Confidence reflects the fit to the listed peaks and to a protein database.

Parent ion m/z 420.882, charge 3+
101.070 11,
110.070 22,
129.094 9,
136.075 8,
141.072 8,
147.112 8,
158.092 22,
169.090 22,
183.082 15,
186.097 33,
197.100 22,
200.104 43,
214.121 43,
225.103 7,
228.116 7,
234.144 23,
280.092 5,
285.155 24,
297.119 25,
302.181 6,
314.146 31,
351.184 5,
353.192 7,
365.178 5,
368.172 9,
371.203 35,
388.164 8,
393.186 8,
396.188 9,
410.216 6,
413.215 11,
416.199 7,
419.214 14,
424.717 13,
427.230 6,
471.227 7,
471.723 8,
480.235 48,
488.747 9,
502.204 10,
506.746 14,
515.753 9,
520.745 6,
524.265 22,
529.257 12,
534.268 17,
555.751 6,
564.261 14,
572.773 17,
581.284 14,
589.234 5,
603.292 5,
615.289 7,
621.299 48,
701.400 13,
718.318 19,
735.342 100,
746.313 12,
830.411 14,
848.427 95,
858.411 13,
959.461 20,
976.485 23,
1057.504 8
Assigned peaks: 101.070 -> imm(Q), 110.070 -> imm(H), 136.075 -> imm(Y), 147.112 -> y1, 200.104 -> AQ internal, 214.121 -> b2, 234.144 -> y2, 285.155 -> b3, 314.146 -> NAQ internal, 353.192 -> y3-H2O, 368.172 -> y6²⁺, 371.203 -> y3, 388.164 -> SYH internal, 396.188 -> b4-NH3, 413.215 -> b4, 416.199 -> y7-NH3²⁺, 424.717 -> y7²⁺, 427.230 -> NAQI internal, 480.235 -> y8-NH3²⁺, 488.747 -> y8²⁺, 502.204 -> NSYH internal, 515.753 -> y9-NH3²⁺, 524.265 -> y9²⁺, 534.268 -> y4, 572.773 -> y10-NH3²⁺, 581.284 -> y10²⁺, 603.292 -> y5-H2O, 621.299 -> y5, 718.318 -> y6-NH3, 735.342 -> y6, 830.411 -> y7-H2O, 848.427 -> y7, 959.461 -> y8-NH3, 976.485 -> y8
Candidates, best first:
#1 VNAQINSYHSK (99%)
Molecular formula: C54H85N17O18
Intensity explained: 70%
Order not shown by the fragments: none

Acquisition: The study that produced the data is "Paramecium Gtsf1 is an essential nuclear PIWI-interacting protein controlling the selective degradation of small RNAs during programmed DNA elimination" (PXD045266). The sample derives from Paramecium triaurelia. Sample conditions: strain: 51; material: whole cells; time: about 1.5 h before onset of autogamy; extract: anti-FLAG immunoprecipitation. Peptides were produced with trypsin as the protease. Instrument for these spectra: LTQ Orbitrap Elite.